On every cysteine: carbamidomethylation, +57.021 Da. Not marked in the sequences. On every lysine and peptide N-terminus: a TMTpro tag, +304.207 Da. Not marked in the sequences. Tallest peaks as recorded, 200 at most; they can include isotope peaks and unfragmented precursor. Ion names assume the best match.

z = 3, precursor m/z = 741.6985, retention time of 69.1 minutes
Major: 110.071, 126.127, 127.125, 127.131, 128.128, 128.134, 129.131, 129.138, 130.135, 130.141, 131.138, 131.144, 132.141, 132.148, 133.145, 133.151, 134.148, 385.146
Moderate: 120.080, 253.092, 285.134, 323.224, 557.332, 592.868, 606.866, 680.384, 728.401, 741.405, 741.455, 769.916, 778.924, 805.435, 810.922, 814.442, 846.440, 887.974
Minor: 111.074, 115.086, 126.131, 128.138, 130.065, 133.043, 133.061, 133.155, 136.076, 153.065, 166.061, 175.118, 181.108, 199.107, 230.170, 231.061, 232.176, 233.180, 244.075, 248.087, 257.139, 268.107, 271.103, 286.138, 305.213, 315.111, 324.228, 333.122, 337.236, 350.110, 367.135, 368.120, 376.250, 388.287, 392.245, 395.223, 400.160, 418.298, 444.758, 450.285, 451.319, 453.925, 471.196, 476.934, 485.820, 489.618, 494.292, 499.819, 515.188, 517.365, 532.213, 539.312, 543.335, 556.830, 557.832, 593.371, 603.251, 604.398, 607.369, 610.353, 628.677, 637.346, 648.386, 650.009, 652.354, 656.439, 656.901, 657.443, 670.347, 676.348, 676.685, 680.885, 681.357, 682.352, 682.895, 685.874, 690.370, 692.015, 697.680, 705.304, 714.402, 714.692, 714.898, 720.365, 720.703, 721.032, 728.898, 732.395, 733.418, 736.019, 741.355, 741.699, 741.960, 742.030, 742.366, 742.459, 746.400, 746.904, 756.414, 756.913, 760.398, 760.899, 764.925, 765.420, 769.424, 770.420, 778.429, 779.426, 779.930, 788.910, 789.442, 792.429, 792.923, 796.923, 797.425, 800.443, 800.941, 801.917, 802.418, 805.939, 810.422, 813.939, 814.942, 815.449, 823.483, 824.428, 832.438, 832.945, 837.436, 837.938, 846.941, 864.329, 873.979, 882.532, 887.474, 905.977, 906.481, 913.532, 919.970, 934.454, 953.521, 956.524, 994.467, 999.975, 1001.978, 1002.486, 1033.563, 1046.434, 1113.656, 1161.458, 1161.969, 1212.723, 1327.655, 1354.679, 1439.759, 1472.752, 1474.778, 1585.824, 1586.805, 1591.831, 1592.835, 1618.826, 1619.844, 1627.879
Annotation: 110.07 H immonium, 111.07 H immonium M+1, 120.08 F immonium, 126.13 tag reporter, 126.13 tag reporter, 127.13 tag reporter, 127.13 tag reporter, 128.13 tag reporter, 128.13 tag reporter, 128.14 tag reporter, 129.13 tag reporter, 129.14 tag reporter, 130.14 tag reporter, 130.14 tag reporter, 131.14 tag reporter, 131.14 tag reporter, 132.14 tag reporter, 132.15 tag reporter, 133.04 C(cam) immonium, 133.15 tag reporter, 133.15 tag reporter, 133.16 tag reporter, 134.15 tag reporter, 231.06 y2-NH3, 248.09 y2, 253.09 internal HD, 257.14 internal FH-CO, 285.13 internal FH, 286.14 internal FH M+1, 305.21 intact tag, 315.11 internal CTA-H2O, 333.12 internal CTA, 337.24 b3++, 367.14 y3-H2O, 368.12 y3-NH3, 385.15 y3, 400.16 internal FHD, 418.30 b1, 450.29 b5++, 471.20 internal AFHD, 499.82 b6++, 515.19 y4-NH3, 517.37 b2, 532.21 y4, 557.33 b7++, 557.83 b7++ M+1, 603.25 y5, 606.87 b8++, 607.37 b8++ M+1, 656.44 b3-NH3, 657.44 b3-NH3 M+1, 680.38 b9++, 680.89 b9++ M+1, 720.37 precursor-CH4SO+++, 720.70 precursor-CH4SO+++ M+1, 721.03 precursor-CH4SO+++ M+2, 736.02 precursor-NH3+++, 741.70 precursor+++, 742.03 precursor+++ M+1, 742.37 precursor+++ M+2, 760.40 b10++, 760.90 b10++ M+1, 801.92 b11-H2O++, 802.42 b11-H2O++ M+1, 810.92 b11++, 837.44 b12-H2O++, 837.94 b12-H2O++ M+1, 846.44 b12++, 846.94 b12++ M+1, 864.33 y7, 882.53 b5-NH3, 919.97 b13++, 1046.43 y9-CH4SO, 1113.66 b7, 1161.46 y10-CH4SO, 1212.72 b8, 1627.88 b12-CH4SO
Possible identities:
  LVRPEVDVM[Oxidation]CTAFHDN - almost certain, 99%
Mods: oxidation on M9; Monoisotopic mass: 2222.0785 Da; Precursor error: -2.2 ppm; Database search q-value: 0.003; Source protein: Albumin (ALB, P02768); Location: 139-154; Taxon: Homo sapiens; Termini: one end was not made by the enzyme; Residues whose order the peaks leave open: P4-E5, D15-N16

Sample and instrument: The material is from Homo sapiens. Protein digestion was performed with trypsin. Acquisition: HCD on Orbitrap Exploris 480.